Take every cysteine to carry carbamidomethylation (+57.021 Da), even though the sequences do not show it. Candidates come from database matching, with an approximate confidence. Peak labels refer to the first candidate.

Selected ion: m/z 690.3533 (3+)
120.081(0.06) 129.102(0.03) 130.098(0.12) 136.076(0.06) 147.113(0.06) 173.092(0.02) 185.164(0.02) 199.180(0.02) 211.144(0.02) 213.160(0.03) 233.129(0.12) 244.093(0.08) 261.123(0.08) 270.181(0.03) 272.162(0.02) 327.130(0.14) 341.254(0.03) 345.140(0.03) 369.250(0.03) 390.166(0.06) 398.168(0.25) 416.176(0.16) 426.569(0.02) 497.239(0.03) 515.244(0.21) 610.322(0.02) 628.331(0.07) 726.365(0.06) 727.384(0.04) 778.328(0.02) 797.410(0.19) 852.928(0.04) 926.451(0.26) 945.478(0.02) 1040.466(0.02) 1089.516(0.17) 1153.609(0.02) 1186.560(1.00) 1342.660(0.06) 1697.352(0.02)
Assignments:
147.113: y1 +K
726.365: y6
797.410: y7 +A
926.451: y8 +E
1089.516: y9 +Y
1186.560: y10 +P
1342.660: y12 +GV
244.093: b2 +(+43.01)-AE
345.140: b3 +T
416.176: b4 +A
515.244: b5 +V
628.331: b6 +L
129.102: y1-H2O
327.130: b3-H2O
398.168: b4-H2O
497.239: b5-H2O
610.322: b6-H2O
173.092: internal TA
185.164: internal VL-CO
213.160: internal VL
233.129: internal PY-CO
261.123: internal PY
270.181: internal LVG
272.162: internal TAV
369.250: internal VLVG
390.166: internal PYE
136.076: imm Y
Putative peptide: (+43.01)-AETAVLVGVPYEASTEYVK
ID confidence: 85%
Could also be: none of these, 15%
Modified residues: carbamylation on the N-terminus
Molecular formula: C93H145N21O32
Intensity explained: 88%
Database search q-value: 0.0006

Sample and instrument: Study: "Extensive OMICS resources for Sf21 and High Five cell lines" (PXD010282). The study's record names Spodoptera frugiperda and Trichoplusia ni. The sample: strain: High Five; material: cells; extract: tryptic peptides, high pH reversed-phase prefractionated; method: MaxQuant Andromeda peak list, HCD FTMS. Peptides were produced with trypsin as the protease. Note that fragments of known charge are reported as if singly charged.